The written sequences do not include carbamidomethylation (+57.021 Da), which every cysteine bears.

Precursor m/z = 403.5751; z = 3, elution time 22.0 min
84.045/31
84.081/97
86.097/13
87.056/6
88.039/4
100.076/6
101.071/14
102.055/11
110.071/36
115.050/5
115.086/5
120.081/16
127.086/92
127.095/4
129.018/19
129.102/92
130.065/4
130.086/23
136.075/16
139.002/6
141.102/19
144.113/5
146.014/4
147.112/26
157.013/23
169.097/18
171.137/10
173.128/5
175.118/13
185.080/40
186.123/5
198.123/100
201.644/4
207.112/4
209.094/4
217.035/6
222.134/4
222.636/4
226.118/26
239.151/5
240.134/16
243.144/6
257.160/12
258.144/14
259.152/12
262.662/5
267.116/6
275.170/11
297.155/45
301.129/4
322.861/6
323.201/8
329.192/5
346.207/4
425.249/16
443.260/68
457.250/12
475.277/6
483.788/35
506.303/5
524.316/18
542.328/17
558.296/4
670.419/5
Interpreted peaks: 84.045 imm(Q-NH3), 84.081 imm(K-NH3), 101.071 imm(Q), 129.102 y1-H2O, 130.086 y1-NH3, 144.113 a1, 147.112 y1, 222.134 y4 2+, 226.118 b2-NH3, 240.134 APA internal, 243.144 b2, 257.160 y2-H2O, 258.144 y2-NH3, 275.170 y2, 297.155 PAQ internal, 322.861 y9 3+, 346.207 y3, 425.249 y4-H2O, 443.260 y4, 475.277 y9-NH3 2+, 483.788 y9 2+, 524.316 PAQKV internal, 542.328 y5, 670.419 y6
Peptide candidates:
1) [Carbamyl]-KAPAQKVPAQK (confidence 95%)
PTMs: carbamylation on the N-terminus; Chemical formula: C53H93N17O15; Monoisotopic mass: 1207.7037 Da; Protein: Large ribosomal subunit protein eL14 (RPL14, P50914); Residues: 172-182; Neutral mass: 1207.703 Da; Stretches of unproven order: K1-A2, P3-Q5

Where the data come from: The sample is from Homo sapiens. The proteins were cleaved with trypsin. Fragmentation used: HCD.